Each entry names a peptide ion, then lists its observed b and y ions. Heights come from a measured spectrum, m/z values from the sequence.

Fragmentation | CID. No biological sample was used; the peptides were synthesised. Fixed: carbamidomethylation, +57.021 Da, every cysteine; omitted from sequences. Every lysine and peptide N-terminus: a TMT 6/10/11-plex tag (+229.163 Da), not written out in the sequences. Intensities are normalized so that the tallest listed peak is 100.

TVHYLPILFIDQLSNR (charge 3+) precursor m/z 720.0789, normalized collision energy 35
284.176 | 10 "b3²⁺"; 289.162 | 10 "y2"; 331.218 | 2 "b1"; 365.708 | 41 "b4²⁺"; 376.194 | 25 "y3"; 422.250 | 55 "b5²⁺"
430.286 | 6 "b2"; 470.776 | 19 "b6²⁺"; 489.278 | 15 "y4"; 496.762 | 2 "y8²⁺"; 527.318 | 67 "b7²⁺"; 553.304 | 2 "y9²⁺"
567.345 | 21 "b3"; 583.860 | 65 "b8²⁺"; 617.337 | 18 "y5"; 657.395 | 100 "b9²⁺"; 658.372 | 84 "y11²⁺"; 730.409 | 10 "b4"
732.363 | 39 "y6"; 771.450 | 31 "b11²⁺"; 796.446 | 2 "y13²⁺"; 835.479 | 20 "b12²⁺"; 843.493 | 86 "b5"; 845.448 | 37 "y7"
892.021 | 29 "b13²⁺"; 935.537 | 17 "b14²⁺"; 940.545 | 2 "b6"; 992.516 | 63 "y8"; 1053.629 | 3 "b7"; 1105.600 | 21 "y9"
1166.714 | 3 "b8"; 1218.684 | 2 "y10"; 1315.737 | 34 "y11"; 1428.821 | 1 "y12"

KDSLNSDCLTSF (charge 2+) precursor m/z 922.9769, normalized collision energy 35
552.327 | 4 "b6²⁺"; 587.428 | 11 "b1"; 609.840 | 100 "b7²⁺"; 627.281 | 2 "y5"; 689.855 | 64 "b8²⁺"; 702.455 | 37 "b2"
742.308 | 8 "y6"; 746.398 | 60 "b9²⁺"; 789.487 | 4 "b3"; 796.921 | 55 "b10²⁺"; 840.437 | 21 "b11²⁺"; 902.571 | 6 "b4"
943.383 | 19 "y8"; 1016.614 | 9 "b5"; 1056.467 | 1 "y9"; 1103.646 | 3 "b6"; 1143.499 | 4 "y10"; 1218.673 | 18 "b7"
1258.526 | 2 "y11"; 1378.704 | 2 "b8"; 1491.788 | 5 "b9"

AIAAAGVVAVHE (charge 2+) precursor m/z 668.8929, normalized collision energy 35
285.119 | 51 "y2"; 301.207 | 4 "b1"; 384.188 | 10 "y3"; 391.214 | 2 "y8²⁺"; 414.291 | 6 "b2"; 455.225 | 13 "y4"
485.328 | 6 "b3"; 554.293 | 10 "y5"; 556.366 | 9 "b4"; 595.366 | 100 "b11²⁺"; 627.403 | 13 "b5"; 653.362 | 7 "y6"
684.424 | 28 "b6"; 710.383 | 3 "y7"; 781.420 | 3 "y8"; 783.493 | 54 "b7"; 852.457 | 4 "y9"; 882.561 | 40 "b8"
923.495 | 24 "y10"; 953.598 | 61 "b9"; 1036.579 | 3 "y11"; 1052.667 | 93 "b10"

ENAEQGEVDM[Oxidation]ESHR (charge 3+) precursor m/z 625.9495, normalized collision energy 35
312.178 | 11 "y2"; 338.148 | 16 "y5²⁺"; 359.213 | 3 "b1"; 395.661 | 16 "y6²⁺"; 399.210 | 27 "y3"; 445.195 | 30 "y7²⁺"
473.256 | 19 "b2"; 509.717 | 8 "y8²⁺"; 528.253 | 22 "y4"; 538.227 | 22 "y9²⁺"; 544.293 | 57 "b3"; 602.257 | 14 "y10²⁺"
673.335 | 100 "b4"; 675.288 | 24 "y5"; 790.315 | 76 "y6"; 801.394 | 54 "b5"; 851.365 | 11 "b13²⁺"; 858.415 | 24 "b6"
889.383 | 43 "y7"; 987.458 | 51 "b7"; 1018.426 | 5 "y8"; 1075.447 | 22 "y9"; 1086.526 | 16 "b8"; 1201.553 | 11 "b9"
1203.506 | 3 "y10"

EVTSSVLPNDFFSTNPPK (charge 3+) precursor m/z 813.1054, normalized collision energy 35
285.694 | 14 "y3²⁺"; 342.716 | 1 "y4²⁺"; 359.213 | 1 "b1"; 376.276 | 18 "y1"; 393.240 | 1 "y5²⁺"; 458.281 | 3 "b2"
473.328 | 15 "y2"; 510.290 | 1 "y7²⁺"; 559.329 | 3 "b3"; 570.381 | 100 "y3"; 583.824 | 2 "y8²⁺"; 641.337 | 2 "y9²⁺"
646.361 | 3 "b4"; 684.424 | 13 "y4"; 698.359 | 3 "y10²⁺"; 733.393 | 4 "b5"; 746.885 | 11 "y11²⁺"; 785.472 | 12 "y5"
803.427 | 2 "y12²⁺"; 832.461 | 23 "b6"; 852.962 | 1 "y13²⁺"; 872.504 | 5 "y6"; 896.478 | 4 "y14²⁺"; 939.994 | 2 "y15²⁺"
945.545 | 60 "b7"; 990.517 | 2 "y16²⁺"; 1019.572 | 6 "y7"; 1040.052 | 2 "y17²⁺"; 1042.598 | 1 "b8"; 1156.641 | 2 "b9"
1271.668 | 2 "b10"; 1395.711 | 2 "y10"; 1418.736 | 3 "b11"; 1565.805 | 3 "b12"; 1867.927 | 5 "b15"

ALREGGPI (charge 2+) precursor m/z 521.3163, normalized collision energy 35
229.155 | 100 "y2"; 286.176 | 39 "y3"; 301.207 | 26 "b1"; 343.198 | 3 "y4"; 350.221 | 37 "b4²⁺"; 378.732 | 18 "b5²⁺"
407.243 | 53 "b6²⁺"; 414.291 | 24 "b2"; 455.769 | 84 "b7²⁺"; 472.240 | 5 "y5"; 570.393 | 8 "b3"; 628.341 | 18 "y6"
699.435 | 8 "b4"; 741.425 | 53 "y7"; 756.457 | 5 "b5"; 813.478 | 18 "b6"

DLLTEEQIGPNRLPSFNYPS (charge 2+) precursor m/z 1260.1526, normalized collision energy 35
458.281 | 7 "b2"; 571.365 | 11 "b3"; 672.413 | 6 "b4"; 798.433 | 6 "b12²⁺"; 801.456 | 13 "b5"; 811.362 | 4 "y7"
854.975 | 5 "b13²⁺"; 903.502 | 3 "b14²⁺"; 924.446 | 2 "y8"; 930.498 | 17 "b6"; 947.018 | 12 "b15²⁺"; 1020.552 | 12 "b16²⁺"
1031.516 | 1 "y18²⁺"; 1058.557 | 32 "b7"; 1077.573 | 86 "b17²⁺"; 1080.547 | 5 "y9"; 1159.105 | 100 "b18²⁺"; 1171.641 | 29 "b8"
1194.590 | 1 "y10"; 1207.631 | 9 "b19²⁺"; 1228.662 | 15 "b9"; 1291.643 | 14 "y11"; 1348.664 | 43 "y12"; 1439.758 | 3 "b11"
1461.749 | 12 "y13"; 1589.807 | 8 "y14"; 1595.859 | 7 "b12"; 1708.943 | 17 "b13"; 1718.850 | 10 "y15"; 1847.892 | 4 "y16"
1893.028 | 1 "b15"; 1948.940 | 8 "y17"

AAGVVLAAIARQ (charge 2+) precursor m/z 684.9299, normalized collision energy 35
301.207 | 32 "b1"; 303.178 | 4 "y2"; 315.190 | 2 "y6²⁺"; 372.244 | 25 "b2"; 374.215 | 5 "y3"; 429.266 | 38 "b3"
487.299 | 8 "y4"; 499.311 | 3 "y10²⁺"; 528.334 | 61 "b4"; 534.830 | 2 "y11²⁺"; 558.336 | 19 "y5"; 611.895 | 100 "b11²⁺"
627.403 | 87 "b5"; 629.373 | 33 "y6"; 740.487 | 41 "b6"; 742.457 | 42 "y7"; 811.524 | 37 "b7"; 841.525 | 60 "y8"
882.561 | 57 "b8"; 940.594 | 14 "y9"; 995.645 | 18 "b9"; 997.615 | 58 "y10"; 1066.682 | 10 "b10"; 1068.652 | 65 "y11"
1222.783 | 3 "b11"

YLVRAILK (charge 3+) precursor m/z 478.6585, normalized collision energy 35
188.642 | 3 "y1²⁺"; 245.184 | 2 "y2²⁺"; 376.276 | 91 "y1"; 381.247 | 76 "b4²⁺"; 393.234 | 15 "b1"; 415.295 | 7 "y5²⁺"
416.766 | 16 "b5²⁺"; 464.829 | 10 "y6²⁺"; 489.360 | 100 "y2"; 506.318 | 36 "b2"; 521.371 | 25 "y7²⁺"; 529.850 | 19 "b7²⁺"
602.444 | 74 "y3"; 605.386 | 36 "b3"; 673.481 | 65 "y4"; 832.524 | 1 "b5"; 928.651 | 8 "y6"; 945.608 | 4 "b6"
1058.692 | 2 "b7"

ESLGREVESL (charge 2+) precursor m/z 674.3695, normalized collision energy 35
219.134 | 3 "y2"; 359.213 | 12 "b1"; 386.729 | 10 "b5²⁺"; 446.245 | 9 "b2"; 447.245 | 2 "y4"; 451.251 | 19 "b6²⁺"
451.751 | 2 "y8²⁺"; 500.785 | 10 "b7²⁺"; 559.329 | 9 "b3"; 565.306 | 100 "b8²⁺"; 576.288 | 1 "y5"; 608.822 | 39 "b9²⁺"
616.350 | 5 "b4"; 732.389 | 2 "y6"; 772.451 | 3 "b5"; 789.410 | 12 "y7"; 901.494 | 2 "b6"; 902.494 | 8 "y8"
989.526 | 25 "y9"; 1000.562 | 3 "b7"; 1129.605 | 5 "b8"

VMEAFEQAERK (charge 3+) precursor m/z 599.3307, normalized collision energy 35
188.642 | 3 "y1²⁺"; 266.692 | 27 "y2²⁺"; 329.239 | 18 "b1"; 331.213 | 2 "y3²⁺"; 366.732 | 5 "y4²⁺"; 376.276 | 32 "y1"
430.761 | 67 "y5²⁺"; 460.279 | 11 "b2"; 495.283 | 4 "y6²⁺"; 532.377 | 6 "y2"; 568.817 | 9 "y7²⁺"; 589.322 | 25 "b3"
604.335 | 12 "y8²⁺"; 660.359 | 46 "b4"; 661.419 | 16 "y3"; 668.857 | 19 "y9²⁺"; 710.858 | 19 "b10²⁺"; 732.457 | 3 "y4"
734.377 | 100 "y10²⁺"; 807.427 | 30 "b5"; 860.515 | 3 "y5"; 936.470 | 47 "b6"; 989.558 | 3 "y6"; 1064.528 | 6 "b7"
1135.566 | 3 "b8"; 1136.626 | 3 "y7"; 1207.663 | 2 "y8"; 1264.608 | 9 "b9"; 1467.746 | 1 "y10"